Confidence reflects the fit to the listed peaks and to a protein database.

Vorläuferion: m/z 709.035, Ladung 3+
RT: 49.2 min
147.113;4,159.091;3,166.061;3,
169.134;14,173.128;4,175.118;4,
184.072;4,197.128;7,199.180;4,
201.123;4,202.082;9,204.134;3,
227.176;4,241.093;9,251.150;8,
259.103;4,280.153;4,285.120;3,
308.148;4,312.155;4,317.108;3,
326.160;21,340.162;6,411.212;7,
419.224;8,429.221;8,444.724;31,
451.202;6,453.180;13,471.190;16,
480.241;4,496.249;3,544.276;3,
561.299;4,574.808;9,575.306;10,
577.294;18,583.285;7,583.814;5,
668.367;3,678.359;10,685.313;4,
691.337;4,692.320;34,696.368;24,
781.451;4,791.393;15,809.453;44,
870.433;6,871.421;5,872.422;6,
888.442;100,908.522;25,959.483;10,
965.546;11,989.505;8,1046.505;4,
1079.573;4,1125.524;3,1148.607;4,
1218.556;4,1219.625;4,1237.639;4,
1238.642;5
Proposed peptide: SLTHGSLIVGNSAPVN(deam)GTSQGK (prob. 0.98)
Chemical formula: C89H149N27O33
Cleavages seen: 16 of 21
Measured neutral mass: 2124.083 Da
Ions assigned: {"y(1)+": 147.11, "y(2)+": 204.13, "y(4)+": 419.22, "y(6)+": 577.29, "y(7)+": 692.32, "y(8)+": 791.39, "y(9)+": 888.44, "y(9)++": 444.72, "y(10)+": 959.48, "y(10)++": 480.24, "y(11)+": 1046.51, "b(2)+": 201.12, "b(5)+": 496.25, "b(6)+": 583.29, "b(7)+": 696.37, "b(8)+": 809.45, "b(9)+": 908.52, "b(10)+": 965.55, "b(11)+": 1079.57, "b(12)++": 583.81, "b(13)+": 1237.64, "y(9)-H2O+": 870.43, "y(9)-NH3+": 871.42, "b(7)-H2O+": 678.36, "b(12)-H2O+": 1148.61, "b(12)-H2O++": 574.81, "b(12)-NH3++": 575.31, "b(13)-H2O+": 1219.63, "a(2)+": 173.13, "a(8)+": 781.45, "internal-PV-CO": 169.13, "internal-NS-H2O": 184.07, "internal-PV": 197.13, "internal-LI-CO": 199.18, "internal-NS": 202.08, "internal-LI": 227.18, "internal-GNS-H2O": 241.09, "internal-GNS": 259.10, "internal-PVN(deam)": 312.16, "b(13)+ isotope": 1238.64}

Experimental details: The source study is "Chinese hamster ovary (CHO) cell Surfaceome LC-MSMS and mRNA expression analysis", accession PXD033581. Taxon: Cricetulus griseus. Experimental condition: strain: CHO cells; material: cells; extract: cell surface capture N-glycopeptides (biotin hydrazide, streptavidin, PNGaseF release). The proteins had been digested by trypsin. The mass spectrometer was Q Exactive HF-X.